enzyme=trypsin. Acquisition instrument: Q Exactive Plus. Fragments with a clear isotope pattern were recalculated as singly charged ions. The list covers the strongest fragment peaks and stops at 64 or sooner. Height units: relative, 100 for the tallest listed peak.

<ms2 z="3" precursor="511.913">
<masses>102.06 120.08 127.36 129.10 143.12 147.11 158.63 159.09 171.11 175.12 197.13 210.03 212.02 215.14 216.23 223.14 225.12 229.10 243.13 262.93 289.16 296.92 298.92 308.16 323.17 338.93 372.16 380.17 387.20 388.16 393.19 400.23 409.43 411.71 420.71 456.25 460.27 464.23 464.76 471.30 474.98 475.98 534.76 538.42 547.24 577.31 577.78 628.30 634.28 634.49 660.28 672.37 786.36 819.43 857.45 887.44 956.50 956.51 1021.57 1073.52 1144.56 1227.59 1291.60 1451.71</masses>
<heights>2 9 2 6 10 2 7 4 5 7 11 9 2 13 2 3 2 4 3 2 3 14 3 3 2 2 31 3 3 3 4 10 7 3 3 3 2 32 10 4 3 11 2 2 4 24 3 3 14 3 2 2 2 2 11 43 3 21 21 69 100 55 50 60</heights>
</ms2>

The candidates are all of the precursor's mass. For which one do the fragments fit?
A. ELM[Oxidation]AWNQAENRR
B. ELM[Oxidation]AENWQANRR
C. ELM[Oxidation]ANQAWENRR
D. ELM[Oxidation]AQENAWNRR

Option A, ELM[Oxidation]AWNQAENRR.

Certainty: 0.99
Peaks accounted for:
1144.56 → y9
1073.52 → y8
1227.59 → y10-CH4SO
1291.60 → y10
887.44 → y7
372.16 → b3-H2O
215.14 → a2
175.12 → y1
159.09 → W immonium
223.14 → y3^2
387.20 → y6^2
243.13 → b2
102.06 → a1
225.12 → b2-H2O
323.17 → y5^2